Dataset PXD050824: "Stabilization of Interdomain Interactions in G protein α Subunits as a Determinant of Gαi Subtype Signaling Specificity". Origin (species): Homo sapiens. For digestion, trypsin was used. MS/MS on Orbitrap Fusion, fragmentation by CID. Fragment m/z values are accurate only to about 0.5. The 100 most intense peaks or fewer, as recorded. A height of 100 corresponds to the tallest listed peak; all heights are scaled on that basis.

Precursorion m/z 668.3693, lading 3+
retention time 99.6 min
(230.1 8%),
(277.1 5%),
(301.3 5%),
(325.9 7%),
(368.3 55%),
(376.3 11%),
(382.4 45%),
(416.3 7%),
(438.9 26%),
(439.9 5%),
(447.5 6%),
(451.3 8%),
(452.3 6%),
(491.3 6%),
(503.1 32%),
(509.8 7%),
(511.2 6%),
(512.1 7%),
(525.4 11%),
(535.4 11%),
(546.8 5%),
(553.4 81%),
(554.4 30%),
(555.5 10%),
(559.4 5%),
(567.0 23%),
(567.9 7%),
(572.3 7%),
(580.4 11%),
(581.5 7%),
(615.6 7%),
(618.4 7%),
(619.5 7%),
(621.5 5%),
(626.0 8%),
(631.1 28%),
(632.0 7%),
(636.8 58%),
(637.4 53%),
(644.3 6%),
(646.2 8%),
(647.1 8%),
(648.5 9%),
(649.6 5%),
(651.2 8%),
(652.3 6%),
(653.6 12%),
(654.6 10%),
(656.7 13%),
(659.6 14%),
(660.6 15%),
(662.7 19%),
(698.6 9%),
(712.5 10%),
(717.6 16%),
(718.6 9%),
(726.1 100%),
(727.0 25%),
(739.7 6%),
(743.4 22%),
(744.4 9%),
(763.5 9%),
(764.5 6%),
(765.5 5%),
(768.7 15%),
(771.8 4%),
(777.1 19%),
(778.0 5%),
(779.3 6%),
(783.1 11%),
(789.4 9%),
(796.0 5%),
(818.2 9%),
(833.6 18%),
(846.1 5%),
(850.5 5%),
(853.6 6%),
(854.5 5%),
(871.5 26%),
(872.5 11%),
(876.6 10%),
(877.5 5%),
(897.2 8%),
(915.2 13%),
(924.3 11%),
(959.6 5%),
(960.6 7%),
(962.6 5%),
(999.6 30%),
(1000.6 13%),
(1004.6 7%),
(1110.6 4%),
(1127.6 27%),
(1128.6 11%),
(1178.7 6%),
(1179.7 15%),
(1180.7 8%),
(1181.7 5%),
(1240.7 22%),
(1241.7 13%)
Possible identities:
#1 (tmt)-VSHPLLQQQYELYR | firm
Mods: a TMT 6/10/11-plex tag on the N-terminus
Chemical formula: C89[13C]4H144N23[15N]O25
Explained intensity: 52%
Bond coverage: 11 of 13
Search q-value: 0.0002
Precursor neutral mass: 2002.086 Da
Residues whose order the peaks leave open: V1-S2, P4-L5
Interpreted peaks: 301.3 [a1], 382.4 [b5^2], 416.3 [b2], 438.9 [b6^2], 451.3 [y3], 503.1 [b7^2], 525.4 [a3], 535.4 [b3-18], 553.4 [b3], 554.4 [b3 isotope], 567.0 [b8^2], 580.4 [y4], 631.1 [b9^2], 662.7 [precursor-18^3], 712.5 [b10^2], 726.1 [y11^2], 743.4 [y5], 744.4 [y5 isotope], 763.5 [b5], 777.1 [b11^2], 833.6 [b12^2], 853.6 [y6-18], 871.5 [y6], 872.5 [y6 isotope], 876.6 [b6], 877.5 [b6 isotope], 915.2 [b13^2], 999.6 [y7], 1000.6 [y7 isotope], 1004.6 [b7], 1127.6 [y8], 1128.6 [y8 isotope], 1240.7 [y9], 1241.7 [y9 isotope]